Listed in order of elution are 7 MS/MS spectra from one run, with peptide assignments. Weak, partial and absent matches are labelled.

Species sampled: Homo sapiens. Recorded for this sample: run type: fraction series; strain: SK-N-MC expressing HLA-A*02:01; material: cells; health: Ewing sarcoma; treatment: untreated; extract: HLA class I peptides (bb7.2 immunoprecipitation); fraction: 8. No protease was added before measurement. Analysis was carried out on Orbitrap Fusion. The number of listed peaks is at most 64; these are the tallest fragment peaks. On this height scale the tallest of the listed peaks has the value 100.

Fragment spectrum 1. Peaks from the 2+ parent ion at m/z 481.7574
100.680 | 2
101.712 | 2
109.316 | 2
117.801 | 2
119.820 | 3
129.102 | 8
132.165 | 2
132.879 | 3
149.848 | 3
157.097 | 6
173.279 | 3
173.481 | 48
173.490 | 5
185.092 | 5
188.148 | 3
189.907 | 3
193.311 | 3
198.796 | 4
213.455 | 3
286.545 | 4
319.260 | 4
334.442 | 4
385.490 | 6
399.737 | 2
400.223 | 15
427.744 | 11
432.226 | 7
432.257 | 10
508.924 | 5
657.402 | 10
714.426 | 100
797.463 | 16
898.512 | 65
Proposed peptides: unknown

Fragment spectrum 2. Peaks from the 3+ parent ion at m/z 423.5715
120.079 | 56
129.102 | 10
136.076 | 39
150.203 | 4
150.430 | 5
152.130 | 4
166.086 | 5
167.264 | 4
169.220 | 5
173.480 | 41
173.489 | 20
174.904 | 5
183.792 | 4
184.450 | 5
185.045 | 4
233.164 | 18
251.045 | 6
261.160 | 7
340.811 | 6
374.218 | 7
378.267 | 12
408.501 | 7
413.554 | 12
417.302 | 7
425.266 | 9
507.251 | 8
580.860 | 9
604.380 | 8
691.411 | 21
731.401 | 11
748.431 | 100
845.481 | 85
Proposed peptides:
  FLYPGSSTRKL	confident
Intensity explained: 63%
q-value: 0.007
From protein: Denticleless protein homolog (DTL, Q9NZJ0)
Order taken from the database: F1-L2, S7-L11
Peaks accounted for: y5 at 604.380, y6 at 691.411, y7 at 748.431, y8 at 845.481, b2 at 261.160, y7-NH3 at 731.401, a2 at 233.164, immonium F at 120.079, immonium Y at 136.076

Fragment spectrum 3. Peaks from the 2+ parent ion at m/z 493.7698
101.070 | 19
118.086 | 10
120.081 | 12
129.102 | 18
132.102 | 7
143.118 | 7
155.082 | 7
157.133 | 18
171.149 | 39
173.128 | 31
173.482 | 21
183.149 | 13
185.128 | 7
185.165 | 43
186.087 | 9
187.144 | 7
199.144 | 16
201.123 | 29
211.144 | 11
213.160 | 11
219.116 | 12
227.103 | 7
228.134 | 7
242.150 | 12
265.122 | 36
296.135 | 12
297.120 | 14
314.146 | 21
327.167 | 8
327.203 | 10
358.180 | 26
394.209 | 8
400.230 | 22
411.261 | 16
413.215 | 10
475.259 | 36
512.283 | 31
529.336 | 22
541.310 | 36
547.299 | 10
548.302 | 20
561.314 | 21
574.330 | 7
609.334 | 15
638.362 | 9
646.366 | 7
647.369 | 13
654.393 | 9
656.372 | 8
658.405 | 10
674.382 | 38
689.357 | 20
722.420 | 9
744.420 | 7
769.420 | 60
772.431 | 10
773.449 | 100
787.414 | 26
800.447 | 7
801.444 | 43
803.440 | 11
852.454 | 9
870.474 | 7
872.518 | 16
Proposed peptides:
  VVQGQPLM(ox)V	probable
Intensity explained: 23%
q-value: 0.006
From protein: Nuclear transcription factor Y subunit alpha (NFYA, P23511)
Order taken from the database: G4-Q5
Peaks accounted for: y1 at 118.086, y2 at 265.122, y4 at 475.259, b2 at 199.144, b3 at 327.203, b5 at 512.283, b6 at 609.334, b7 at 722.420, y2-CH4SO at 201.123, y4-CH4SO at 411.261, a2 at 171.149, immonium Q at 101.070

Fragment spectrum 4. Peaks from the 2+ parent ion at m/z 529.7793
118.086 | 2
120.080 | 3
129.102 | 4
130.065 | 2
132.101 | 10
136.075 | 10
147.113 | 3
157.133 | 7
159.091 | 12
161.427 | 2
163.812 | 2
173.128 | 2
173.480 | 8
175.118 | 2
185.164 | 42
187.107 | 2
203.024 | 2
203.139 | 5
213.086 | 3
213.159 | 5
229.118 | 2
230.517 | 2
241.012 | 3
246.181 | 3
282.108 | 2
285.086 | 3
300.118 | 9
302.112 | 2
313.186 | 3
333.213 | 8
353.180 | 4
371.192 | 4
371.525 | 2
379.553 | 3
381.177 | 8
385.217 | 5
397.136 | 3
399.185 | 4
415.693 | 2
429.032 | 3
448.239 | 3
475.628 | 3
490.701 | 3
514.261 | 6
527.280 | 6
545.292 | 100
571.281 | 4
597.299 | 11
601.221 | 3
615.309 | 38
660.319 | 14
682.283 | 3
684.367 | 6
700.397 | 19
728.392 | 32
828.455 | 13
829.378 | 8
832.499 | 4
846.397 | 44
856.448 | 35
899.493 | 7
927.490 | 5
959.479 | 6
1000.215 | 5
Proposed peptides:
  VIWDPDSVK	confident
Intensity explained: 49%
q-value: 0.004
From protein: Dihydropyrimidinase-related protein 2 (DPYSL2, Q16555)
Order taken from the database: none
Peaks accounted for: y1 at 147.113, y2 at 246.181, y3 at 333.213, y4 at 448.239, y5 at 545.292, y6 at 660.319, y7 at 846.397, y8 at 959.479, b2 at 213.159, b4 at 514.261, y1-H2O at 129.102, y5-H2O at 527.280, y7-NH3 at 829.378, a2 at 185.164, SV internal at 187.107, DP internal at 213.086, PDS-H2O internal at 282.108, PDS internal at 300.118, WD internal at 302.112, PDSV internal at 399.185, immonium W at 159.091

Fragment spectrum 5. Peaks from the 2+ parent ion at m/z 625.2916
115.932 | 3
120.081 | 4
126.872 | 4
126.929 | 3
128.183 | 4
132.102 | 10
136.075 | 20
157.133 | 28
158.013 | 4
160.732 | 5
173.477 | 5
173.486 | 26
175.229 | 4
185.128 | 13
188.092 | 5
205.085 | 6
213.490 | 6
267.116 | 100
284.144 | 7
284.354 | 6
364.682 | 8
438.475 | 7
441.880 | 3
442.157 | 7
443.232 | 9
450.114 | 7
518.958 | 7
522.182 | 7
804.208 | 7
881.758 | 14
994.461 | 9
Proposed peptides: no confident match

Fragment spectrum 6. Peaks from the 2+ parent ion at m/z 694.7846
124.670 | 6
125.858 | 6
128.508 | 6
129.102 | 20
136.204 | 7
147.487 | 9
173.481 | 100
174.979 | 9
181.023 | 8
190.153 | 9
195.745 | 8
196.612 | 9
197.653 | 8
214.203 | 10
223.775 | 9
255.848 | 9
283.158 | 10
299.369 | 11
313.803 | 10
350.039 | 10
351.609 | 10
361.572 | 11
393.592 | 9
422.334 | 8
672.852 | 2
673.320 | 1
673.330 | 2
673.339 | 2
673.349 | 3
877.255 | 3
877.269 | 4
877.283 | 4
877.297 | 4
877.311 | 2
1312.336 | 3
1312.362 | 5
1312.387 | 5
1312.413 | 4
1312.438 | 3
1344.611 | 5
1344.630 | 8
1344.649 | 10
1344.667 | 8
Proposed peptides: no peptide assigned

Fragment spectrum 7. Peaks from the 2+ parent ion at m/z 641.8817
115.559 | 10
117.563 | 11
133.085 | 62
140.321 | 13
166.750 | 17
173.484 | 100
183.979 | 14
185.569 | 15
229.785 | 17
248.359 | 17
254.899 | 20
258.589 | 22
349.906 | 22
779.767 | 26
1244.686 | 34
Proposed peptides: unknown